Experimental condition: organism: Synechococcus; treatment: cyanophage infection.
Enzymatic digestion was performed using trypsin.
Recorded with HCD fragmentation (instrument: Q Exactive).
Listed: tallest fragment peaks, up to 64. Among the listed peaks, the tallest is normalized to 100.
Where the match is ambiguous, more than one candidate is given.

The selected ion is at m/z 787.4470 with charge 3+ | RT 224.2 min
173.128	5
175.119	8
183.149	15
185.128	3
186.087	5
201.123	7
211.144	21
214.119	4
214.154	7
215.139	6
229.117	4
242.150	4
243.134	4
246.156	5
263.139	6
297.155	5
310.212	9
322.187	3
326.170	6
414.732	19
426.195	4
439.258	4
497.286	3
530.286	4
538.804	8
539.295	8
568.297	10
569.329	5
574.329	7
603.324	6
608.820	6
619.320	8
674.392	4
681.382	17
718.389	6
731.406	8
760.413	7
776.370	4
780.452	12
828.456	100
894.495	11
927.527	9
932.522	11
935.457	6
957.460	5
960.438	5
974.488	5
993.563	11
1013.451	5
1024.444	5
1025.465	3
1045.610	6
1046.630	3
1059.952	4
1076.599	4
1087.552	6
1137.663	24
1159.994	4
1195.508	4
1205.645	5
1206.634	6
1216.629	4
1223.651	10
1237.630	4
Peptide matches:
#1 PLDIEIVNVTEPLVPGSIVEAR 0.90
Mods: none | Theoretical neutral mass: 2359.2999 Da | Bonds covered: 14 of 21 | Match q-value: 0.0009 | Measured neutral mass: 2359.319 Da | Peptide ends: one end was not made by the enzyme
Fragment ions:
mz,ion
175.119,y1
246.156,y2
731.406,y7
828.456,y8
414.732,y8^2
927.527,y9
1137.663,y11
569.329,y11^2
211.144,b2
326.170,b3
439.258,b4
568.297,b5
681.382,b6
780.452,b7
894.495,b8
993.563,b9
1223.651,b11
1076.599,b10-H2O
1205.645,b11-H2O
1206.634,b11-NH3
183.149,a2
173.128,int(VT-CO)
201.123,int(VT)
214.119,int(VN)
215.139,int(IE-CO)
229.117,int(LD)
243.134,int(IE)
310.212,int(PLV)